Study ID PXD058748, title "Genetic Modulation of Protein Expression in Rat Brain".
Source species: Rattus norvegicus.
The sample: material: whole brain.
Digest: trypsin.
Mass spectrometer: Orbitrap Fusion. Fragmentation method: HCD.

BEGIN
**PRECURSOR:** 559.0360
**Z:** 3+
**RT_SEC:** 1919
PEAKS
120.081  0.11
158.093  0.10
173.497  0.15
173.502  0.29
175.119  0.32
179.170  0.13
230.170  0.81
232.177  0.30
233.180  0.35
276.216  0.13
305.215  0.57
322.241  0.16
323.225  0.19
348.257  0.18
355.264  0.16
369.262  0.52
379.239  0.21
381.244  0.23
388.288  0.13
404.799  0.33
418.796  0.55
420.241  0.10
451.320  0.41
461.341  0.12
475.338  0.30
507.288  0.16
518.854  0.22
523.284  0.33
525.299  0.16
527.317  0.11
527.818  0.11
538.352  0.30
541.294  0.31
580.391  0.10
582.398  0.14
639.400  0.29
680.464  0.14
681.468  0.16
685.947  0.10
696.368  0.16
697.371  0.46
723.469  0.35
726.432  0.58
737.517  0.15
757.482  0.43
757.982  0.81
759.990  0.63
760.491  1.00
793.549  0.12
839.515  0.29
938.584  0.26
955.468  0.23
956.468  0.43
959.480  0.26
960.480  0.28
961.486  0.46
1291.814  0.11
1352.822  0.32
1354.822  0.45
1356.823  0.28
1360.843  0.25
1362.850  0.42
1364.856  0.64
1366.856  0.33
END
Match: [TMTpro]-K[TMTpro]VISTSK[TMTpro] (confidence 50%); alternatively [TMTpro]-K[TMTpro]VLSTSK[TMTpro] (confidence 50%)
I/L variants: identical fragment masses.
Assigned peaks for the leading candidate:
- y4+, 726.432
- cleaved tag, 305.215
- b2++, 418.796
- b1++, 369.262
- y1+, 451.320
- y2+, 538.352
- b3++, 475.338
- y3+, 639.400
- y5+, 839.515
- y6+, 938.584
- b4++, 518.854
- b1+, 737.517